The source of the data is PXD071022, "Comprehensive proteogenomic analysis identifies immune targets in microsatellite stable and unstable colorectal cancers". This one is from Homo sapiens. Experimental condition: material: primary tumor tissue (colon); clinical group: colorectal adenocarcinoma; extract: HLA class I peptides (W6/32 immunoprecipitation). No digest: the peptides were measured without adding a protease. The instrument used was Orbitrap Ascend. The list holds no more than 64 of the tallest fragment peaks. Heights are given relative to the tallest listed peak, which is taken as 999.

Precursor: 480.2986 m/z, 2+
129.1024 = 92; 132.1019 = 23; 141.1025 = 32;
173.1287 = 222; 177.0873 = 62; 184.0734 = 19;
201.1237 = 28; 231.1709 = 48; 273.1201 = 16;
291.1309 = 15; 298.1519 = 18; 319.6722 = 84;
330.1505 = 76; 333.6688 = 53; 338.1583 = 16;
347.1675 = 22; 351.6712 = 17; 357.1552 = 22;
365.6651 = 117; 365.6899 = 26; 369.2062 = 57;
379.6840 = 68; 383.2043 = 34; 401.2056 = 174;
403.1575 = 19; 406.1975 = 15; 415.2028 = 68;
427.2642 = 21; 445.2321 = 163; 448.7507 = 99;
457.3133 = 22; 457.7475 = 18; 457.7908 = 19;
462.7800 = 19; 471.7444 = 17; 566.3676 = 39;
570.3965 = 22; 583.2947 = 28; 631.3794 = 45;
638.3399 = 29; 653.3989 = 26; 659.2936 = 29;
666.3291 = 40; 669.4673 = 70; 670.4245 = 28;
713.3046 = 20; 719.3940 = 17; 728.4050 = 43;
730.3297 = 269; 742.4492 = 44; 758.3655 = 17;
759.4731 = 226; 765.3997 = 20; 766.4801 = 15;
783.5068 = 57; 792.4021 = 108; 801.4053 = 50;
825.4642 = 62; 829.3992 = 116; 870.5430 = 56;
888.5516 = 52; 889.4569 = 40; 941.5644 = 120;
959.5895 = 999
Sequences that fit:
1) SLKKIVNSA	99%
Modified residues: none; Theoretical neutral mass: 958.5811 Da; Precursor error: +1.6 ppm; Share of listed intensity explained: 43%; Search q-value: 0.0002; Protein match: ATP synthase F(0) complex subunit g, mitochondrial (ATP5MG, O75964); Protein positions: 52-60; Species: Homo sapiens
What each peak is:
parent: 959.5895
y7: 759.4731
a2: 173.1287
b6: 669.4673
y2: 177.0873
b7: 783.5068
b8: 870.5430
y6: 631.3794
y7-NH3: 742.4492
b2: 201.1237
b4: 457.3133
b5: 570.3965
b8-NH3++: 427.2642
y3-H2O: 273.1201
b7-NH3: 766.4801
y3: 291.1309
Probable second peptide in the scan: APSRNGM[Oxidation]VL/2 at m/z 480.75, with y1 132.1019, y2 231.1709, b6 583.2947, b7 730.3297, y7 792.4021, b8 829.3992, y8 889.4569